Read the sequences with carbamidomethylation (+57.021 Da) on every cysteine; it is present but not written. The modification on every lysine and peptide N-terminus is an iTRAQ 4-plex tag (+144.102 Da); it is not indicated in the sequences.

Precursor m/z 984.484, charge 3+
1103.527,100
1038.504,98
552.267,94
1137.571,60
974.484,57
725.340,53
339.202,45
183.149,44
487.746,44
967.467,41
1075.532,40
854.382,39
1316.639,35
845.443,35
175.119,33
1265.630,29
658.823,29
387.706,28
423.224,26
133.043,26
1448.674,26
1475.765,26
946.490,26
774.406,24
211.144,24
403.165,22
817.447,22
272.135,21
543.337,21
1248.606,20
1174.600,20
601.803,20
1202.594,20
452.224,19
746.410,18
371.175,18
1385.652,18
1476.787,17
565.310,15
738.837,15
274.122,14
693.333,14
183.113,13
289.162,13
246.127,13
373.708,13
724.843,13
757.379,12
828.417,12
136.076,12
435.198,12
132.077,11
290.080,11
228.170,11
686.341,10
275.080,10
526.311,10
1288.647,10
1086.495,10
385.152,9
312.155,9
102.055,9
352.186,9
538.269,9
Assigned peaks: 175.12 y1 +R | 289.16 y2 +N | 452.22 y3 +Y | 565.31 y4 +L | 725.34 y5 +C | 854.38 y6 +E | 967.47 y7 +L | 1038.50 y8 +A | 1137.57 y9 +V | 1265.63 y10 +Q | 1475.77 y12 +PL | 543.34 b3 +RLE | 352.19 b4++ +C | 774.41 b5 +A | 387.71 b5++ | 845.44 b6 +A | 423.22 b6++ | 974.48 b7 +E | 487.75 b7++ | 1103.53 b8 +E | 552.27 b8++ | 1202.59 b9 +V | 601.80 b9++ | 1316.64 b10 +N | 658.82 b10++ | 738.84 b11++ +C | 272.14 y2-NH3 | 435.20 y3-NH3 | 1248.61 y10-NH3 | 526.31 b3-NH3 | 686.34 b4-NH3 | 757.38 b5-NH3 | 828.42 b6-NH3 | 1086.50 b8-NH3 | 746.41 a5 | 817.45 a6 | 946.49 a7 | 1075.53 a8 | 1174.60 a9 | 1288.65 a10 | 183.15 int PL-CO | 211.14 int PL | 246.13 int CL-CO | 274.12 int CL | 275.08 int NC | 290.08 int EC | 339.20 int PLQ | 371.18 int CPL | 385.15 int LEC-H2O | 403.17 int LEC | 102.06 immonium E | 133.04 immonium C(cam) | 136.08 immonium Y
Sequence: RLECAAEEVNCPLQVALECLYNR
Certainty: 0.99
Matched intensity: 91%
Cleavages seen: 19 of 22
Precursor neutral mass: 2950.430 Da
Residues whose order the peaks leave open: R1-E3, P12-L13

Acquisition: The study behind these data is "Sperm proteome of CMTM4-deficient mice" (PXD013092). The sample was sourced from Mus musculus. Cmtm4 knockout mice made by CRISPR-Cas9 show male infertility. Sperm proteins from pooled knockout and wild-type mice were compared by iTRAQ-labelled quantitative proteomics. Protease for the digest: trypsin. Recorded on Q Exactive.